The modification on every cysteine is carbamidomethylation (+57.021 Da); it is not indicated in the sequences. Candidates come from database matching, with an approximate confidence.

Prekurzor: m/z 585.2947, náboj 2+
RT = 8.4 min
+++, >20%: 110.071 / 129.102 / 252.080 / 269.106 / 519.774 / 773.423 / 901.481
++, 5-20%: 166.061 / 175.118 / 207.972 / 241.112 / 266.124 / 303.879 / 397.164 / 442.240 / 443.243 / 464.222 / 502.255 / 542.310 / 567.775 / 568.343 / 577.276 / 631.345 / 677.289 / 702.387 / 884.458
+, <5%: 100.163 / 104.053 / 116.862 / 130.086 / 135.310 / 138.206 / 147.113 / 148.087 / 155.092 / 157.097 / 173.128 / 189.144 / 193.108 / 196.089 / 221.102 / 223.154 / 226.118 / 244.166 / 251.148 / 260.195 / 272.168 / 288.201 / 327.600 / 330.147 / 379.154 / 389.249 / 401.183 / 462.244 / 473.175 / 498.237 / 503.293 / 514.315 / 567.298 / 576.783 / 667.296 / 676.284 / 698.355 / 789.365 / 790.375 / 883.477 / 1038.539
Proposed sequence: MHQAAQNTIR
Est. probability: 99%
Mass error: -1.9 ppm
Share of listed intensity explained: 66%
Cleavages seen: 9 of 9
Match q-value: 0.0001
Precursor neutral mass: 1168.575 Da
Residues the ladder does not order: none
Annotated peaks:
104.053: M immonium
110.071: H immonium
175.118: y1
241.112: a2
266.124: internal-HQ
269.106: b2
288.201: y2
379.154: b3-H2O
389.249: y3
397.164: b3
442.240: y8-H2O 2+
498.237: b9 2+
503.293: y4
519.774: y9 2+
576.783: precursor-NH3 2+
631.345: y5
667.296: b6
702.387: y6
773.423: y7
883.477: y8-H2O
884.458: y8-NH3
901.481: y8
1038.539: y9

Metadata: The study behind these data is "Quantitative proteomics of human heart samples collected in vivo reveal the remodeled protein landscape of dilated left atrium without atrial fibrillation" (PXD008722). Sample: Homo sapiens. Protein digestion was performed with trypsin. Tandem mass spectra were obtained on Q Exactive by means of HCD fragmentation.